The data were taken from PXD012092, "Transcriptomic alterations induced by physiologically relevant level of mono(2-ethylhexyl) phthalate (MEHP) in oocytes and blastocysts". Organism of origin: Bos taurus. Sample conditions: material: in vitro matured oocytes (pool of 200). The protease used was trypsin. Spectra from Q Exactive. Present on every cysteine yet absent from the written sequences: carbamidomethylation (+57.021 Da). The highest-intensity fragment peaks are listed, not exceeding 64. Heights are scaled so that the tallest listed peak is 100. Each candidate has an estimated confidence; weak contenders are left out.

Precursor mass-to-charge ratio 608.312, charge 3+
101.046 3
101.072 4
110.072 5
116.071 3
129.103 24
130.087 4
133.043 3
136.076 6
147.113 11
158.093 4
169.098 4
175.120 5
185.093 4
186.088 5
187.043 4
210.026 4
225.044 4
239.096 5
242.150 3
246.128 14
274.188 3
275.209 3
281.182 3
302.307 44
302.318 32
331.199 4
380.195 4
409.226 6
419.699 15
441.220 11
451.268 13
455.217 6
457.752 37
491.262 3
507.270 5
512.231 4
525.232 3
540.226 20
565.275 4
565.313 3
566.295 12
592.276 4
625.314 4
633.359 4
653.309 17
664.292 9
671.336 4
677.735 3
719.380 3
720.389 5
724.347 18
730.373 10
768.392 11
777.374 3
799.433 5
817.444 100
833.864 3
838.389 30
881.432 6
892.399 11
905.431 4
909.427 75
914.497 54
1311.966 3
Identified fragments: {"147.113": "y1", "275.209": "y2", "633.359": "y5", "720.389": "y6", "817.444": "y7", "409.226": "y7²⁺", "914.497": "y8", "457.752": "y8²⁺", "540.226": "b4", "653.309": "b5", "724.347": "b6", "838.389": "b7", "419.699": "b7²⁺", "909.427": "b8", "455.217": "b8²⁺", "129.103": "y1-H2O", "130.087": "y1-NH3", "799.433": "y7-H2O", "892.399": "b8-NH3", "133.043": "a1", "246.128": "a2", "512.231": "a4", "625.314": "a5", "881.432": "a8", "158.093": "AN-CO internal", "169.098": "AP internal", "185.093": "PS internal", "186.088": "AN internal", "380.195": "LEH internal", "671.336": "PSEQTK internal", "101.072": "immonium Q", "110.072": "immonium H"}
ID: CLEHIANAPPSEQTKK, probability 0.99
Mods: only the fixed ones | Elemental formula: C77H127N23O26S | Theoretical neutral mass: 1821.9043 Da | Share of listed intensity explained: 69% | Bond coverage: 10 of 15 | Protein: Protein-arginine deiminase (PADI6, A0AAA9TGP5) | Protein's organism: Bos taurus | Specificity: one end was not made by the enzyme | Order taken from the database: C1-H4, E12-T14